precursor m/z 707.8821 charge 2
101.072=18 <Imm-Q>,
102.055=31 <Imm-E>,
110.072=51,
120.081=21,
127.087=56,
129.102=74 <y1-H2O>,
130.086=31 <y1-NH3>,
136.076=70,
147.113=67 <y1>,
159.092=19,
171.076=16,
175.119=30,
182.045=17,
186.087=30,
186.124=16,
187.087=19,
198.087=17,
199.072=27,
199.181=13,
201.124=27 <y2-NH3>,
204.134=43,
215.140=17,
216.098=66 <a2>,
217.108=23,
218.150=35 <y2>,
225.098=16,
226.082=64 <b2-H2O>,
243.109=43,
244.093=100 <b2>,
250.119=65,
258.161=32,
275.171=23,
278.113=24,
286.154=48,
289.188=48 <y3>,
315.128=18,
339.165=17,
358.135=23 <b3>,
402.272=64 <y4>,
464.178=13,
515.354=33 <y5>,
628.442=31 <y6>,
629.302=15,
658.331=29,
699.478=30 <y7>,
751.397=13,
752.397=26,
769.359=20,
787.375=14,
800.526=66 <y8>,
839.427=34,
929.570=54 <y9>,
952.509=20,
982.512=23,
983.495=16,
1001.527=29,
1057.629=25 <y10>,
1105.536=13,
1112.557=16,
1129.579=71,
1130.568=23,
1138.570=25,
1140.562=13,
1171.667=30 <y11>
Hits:
- NENQETALILAAK: very strong, 99%
Modifications: none | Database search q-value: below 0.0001 | Neutral mass: 1413.750 Da
Likely co-fragmented peptide: NYGEISAASAAFSK [z=2] - b2 278.113, b4 464.178, y8 752.397, y9 839.427, y10 952.509, y12 1138.570

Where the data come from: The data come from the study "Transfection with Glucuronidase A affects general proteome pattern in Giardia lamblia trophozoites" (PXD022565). Origin (species): Giardia duodenalis assemblage B. Sample conditions: strain: WBC6; material: trophozoites; genotype: wild type (untransfected); medium: modified TYI-S-33. Proteins were proteolysed with trypsin. The instrument in this experiment was Q Exactive HF; ions were fragmented by HCD.